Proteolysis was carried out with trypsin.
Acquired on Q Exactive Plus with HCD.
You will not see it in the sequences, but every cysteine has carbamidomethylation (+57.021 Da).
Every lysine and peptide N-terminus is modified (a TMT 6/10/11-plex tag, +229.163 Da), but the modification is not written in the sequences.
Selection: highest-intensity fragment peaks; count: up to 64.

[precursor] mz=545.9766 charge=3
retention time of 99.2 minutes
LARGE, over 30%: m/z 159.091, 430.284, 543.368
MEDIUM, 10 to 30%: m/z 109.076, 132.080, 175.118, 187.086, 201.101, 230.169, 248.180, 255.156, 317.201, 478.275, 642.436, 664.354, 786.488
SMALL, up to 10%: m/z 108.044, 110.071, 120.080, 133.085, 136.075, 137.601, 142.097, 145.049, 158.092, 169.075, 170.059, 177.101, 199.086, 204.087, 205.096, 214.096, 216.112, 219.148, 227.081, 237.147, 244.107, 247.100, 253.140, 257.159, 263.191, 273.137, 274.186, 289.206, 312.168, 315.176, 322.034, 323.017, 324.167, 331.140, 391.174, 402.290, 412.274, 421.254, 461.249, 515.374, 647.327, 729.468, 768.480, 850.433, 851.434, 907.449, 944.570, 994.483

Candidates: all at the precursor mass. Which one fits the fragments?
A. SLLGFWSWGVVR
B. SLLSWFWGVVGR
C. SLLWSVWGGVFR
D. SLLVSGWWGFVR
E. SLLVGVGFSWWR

D, namely SLLVSGWWGFVR. The number of matched b and y ions is 5 for A, 4 for B, 6 for C, 14 for D and 6 for E.

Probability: 0.99
What each peak is: 159.091 (immonium W), 543.368 (b3), 430.284 (b2), 478.275 (y4), 230.169 (cleaved tag), 664.354 (y5), 175.118 (y1), 317.201 (b1), 642.436 (b4), 786.488 (b6), 402.290 (a2), 244.107 (GW internal), 120.080 (immonium F), 257.159 (y2-NH3), 515.374 (a3), 729.468 (b5), 324.167 (y5-NH3²⁺), 994.483 (y8), 177.101 (GF-CO internal), 216.112 (GW-CO internal), 331.140 (SGW internal), 158.092 (y1-NH3), 768.480 (b6-H2O), 205.096 (GF internal), 391.174 (WGF internal), 421.254 (y3), 274.186 (y2), 412.274 (b2-H2O), 289.206 (a1), 461.249 (y4-NH3), 907.449 (y7), 851.434 (y6 iso1), 647.327 (y5-NH3), 850.433 (y6)